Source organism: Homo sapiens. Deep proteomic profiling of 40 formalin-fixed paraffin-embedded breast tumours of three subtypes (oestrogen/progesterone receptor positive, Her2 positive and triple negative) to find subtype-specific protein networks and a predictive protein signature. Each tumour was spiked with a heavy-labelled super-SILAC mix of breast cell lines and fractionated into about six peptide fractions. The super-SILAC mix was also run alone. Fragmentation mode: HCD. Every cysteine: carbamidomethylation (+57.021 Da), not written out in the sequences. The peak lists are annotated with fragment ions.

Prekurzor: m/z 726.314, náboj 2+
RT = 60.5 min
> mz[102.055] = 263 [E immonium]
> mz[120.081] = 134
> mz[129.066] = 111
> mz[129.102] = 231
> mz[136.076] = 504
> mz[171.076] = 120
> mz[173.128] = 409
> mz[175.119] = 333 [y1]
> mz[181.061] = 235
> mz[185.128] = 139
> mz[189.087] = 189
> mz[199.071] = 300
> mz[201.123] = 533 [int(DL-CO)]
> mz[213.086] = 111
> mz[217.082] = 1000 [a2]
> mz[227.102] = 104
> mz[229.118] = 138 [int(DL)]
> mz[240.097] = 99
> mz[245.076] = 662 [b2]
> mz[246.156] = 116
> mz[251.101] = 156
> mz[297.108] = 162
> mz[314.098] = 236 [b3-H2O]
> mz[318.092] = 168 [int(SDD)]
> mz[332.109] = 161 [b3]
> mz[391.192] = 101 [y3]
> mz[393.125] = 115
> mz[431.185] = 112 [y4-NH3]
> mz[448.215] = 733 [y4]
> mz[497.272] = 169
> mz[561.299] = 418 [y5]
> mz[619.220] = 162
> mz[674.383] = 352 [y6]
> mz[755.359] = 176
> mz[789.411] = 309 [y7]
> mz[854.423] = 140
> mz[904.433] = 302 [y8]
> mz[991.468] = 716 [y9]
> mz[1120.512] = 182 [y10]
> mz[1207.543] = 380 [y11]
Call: DESESDDLIGSER
Probability correct: 99%
PTMs: none | Theoretical neutral mass: 1450.6060 Da | Intensity explained: 65% | Bonds covered: 10 of 12 | Protein match: Collagen alpha-1(XII) chain (COL12A1, Q99715) | Position in protein: 1730-1742 | Precursor neutral mass: 1450.613 Da | Order taken from the database: D1-E2, S11-E12